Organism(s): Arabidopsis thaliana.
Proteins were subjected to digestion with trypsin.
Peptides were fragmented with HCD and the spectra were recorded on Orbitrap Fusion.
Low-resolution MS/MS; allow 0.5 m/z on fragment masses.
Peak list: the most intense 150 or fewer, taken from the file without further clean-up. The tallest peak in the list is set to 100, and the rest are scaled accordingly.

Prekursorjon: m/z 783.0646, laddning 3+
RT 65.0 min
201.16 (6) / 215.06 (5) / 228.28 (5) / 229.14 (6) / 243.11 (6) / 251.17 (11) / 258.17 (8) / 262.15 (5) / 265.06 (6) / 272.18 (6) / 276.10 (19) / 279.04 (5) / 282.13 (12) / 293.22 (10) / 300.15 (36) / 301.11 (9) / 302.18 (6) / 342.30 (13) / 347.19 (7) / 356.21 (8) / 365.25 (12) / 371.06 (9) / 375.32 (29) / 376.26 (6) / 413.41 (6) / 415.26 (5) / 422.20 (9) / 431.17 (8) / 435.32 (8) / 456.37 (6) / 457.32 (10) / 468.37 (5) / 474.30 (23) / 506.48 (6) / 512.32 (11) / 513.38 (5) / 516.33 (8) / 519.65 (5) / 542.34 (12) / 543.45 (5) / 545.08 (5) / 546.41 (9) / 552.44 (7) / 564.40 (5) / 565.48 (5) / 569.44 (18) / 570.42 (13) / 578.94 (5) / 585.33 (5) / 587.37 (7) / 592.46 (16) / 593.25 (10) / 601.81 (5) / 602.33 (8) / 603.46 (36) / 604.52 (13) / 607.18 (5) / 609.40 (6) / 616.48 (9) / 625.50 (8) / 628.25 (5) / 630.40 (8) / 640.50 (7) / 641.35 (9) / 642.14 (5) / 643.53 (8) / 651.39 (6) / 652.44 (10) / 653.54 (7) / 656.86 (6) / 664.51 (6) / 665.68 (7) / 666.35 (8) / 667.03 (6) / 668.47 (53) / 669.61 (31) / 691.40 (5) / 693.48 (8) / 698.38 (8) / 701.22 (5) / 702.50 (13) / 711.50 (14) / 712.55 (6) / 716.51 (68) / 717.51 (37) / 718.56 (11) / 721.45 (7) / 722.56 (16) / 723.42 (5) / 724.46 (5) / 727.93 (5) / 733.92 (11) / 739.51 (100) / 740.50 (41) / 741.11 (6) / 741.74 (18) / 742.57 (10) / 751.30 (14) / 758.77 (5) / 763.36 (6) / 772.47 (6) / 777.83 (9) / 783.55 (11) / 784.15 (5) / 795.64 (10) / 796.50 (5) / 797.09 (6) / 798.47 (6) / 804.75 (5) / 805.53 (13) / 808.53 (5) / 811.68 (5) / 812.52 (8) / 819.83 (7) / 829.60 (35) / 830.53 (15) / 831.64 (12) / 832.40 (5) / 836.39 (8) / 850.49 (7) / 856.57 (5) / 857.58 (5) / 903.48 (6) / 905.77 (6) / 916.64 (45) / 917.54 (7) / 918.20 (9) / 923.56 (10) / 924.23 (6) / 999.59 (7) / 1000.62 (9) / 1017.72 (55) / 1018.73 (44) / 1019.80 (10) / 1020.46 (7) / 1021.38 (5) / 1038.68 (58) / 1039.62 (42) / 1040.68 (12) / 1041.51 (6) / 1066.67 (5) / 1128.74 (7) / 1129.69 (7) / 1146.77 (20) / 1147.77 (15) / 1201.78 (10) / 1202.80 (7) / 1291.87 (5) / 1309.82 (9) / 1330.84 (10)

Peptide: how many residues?
It contains 21 residues.

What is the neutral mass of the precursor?
2346.172 Da, calculated as (m/z − 1.00728) × 3.

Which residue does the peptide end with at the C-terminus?
It is lysine (K).

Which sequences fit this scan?
NLHGFVAPSDYETSLIEVVEK
Confidence: 99%

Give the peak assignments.
| m/z | ion |
|---|---|
| 228.28 | b_2+ |
| 365.25 | b_3+ |
| 375.32 | y_3+ |
| 376.26 | y_3+ isotope |
| 422.20 | b_4+ |
| 456.37 | y_4-H2O+ |
| 474.30 | y_4+ |
| 569.44 | b_5+ |
| 592.46 | b_11-H2O++ |
| 603.46 | y_5+ |
| 604.52 | y_5+ isotope |
| 651.39 | b_6-NH3+ |
| 668.47 | b_6+ |
| 711.50 | a_7+ |
| 716.51 | y_6+ |
| 717.51 | y_6+ isotope |
| 721.45 | b_7-H2O+ |
| 739.51 | b_7+ |
| 740.50 | b_7+ isotope |
| 829.60 | y_7+ |
| 830.53 | y_7+ isotope |
| 916.64 | y_8+ |
| 917.54 | y_8+ isotope |
| 923.56 | b_9+ |
| 1000.62 | y_9-NH3+ |
| 1017.72 | y_9+ |
| 1018.73 | y_9+ isotope |
| 1038.68 | b_10+ |
| 1039.62 | b_10+ isotope |
| 1146.77 | y_10+ |
| 1147.77 | y_10+ isotope |
| 1201.78 | b_11+ |
| 1202.80 | b_11+ isotope |
| 1309.82 | y_11+ |
| 1330.84 | b_12+ |

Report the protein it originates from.
Probable 2,3-bisphosphoglycerate-independent phosphoglycerate mutase 2 (PGM2, Q9M9K1), residues 540 to 560; the same sequence is also encoded elsewhere (other genes: 1).

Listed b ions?
b2, b3, b4, b5, b6, b7, b9, b10, b11 and b12.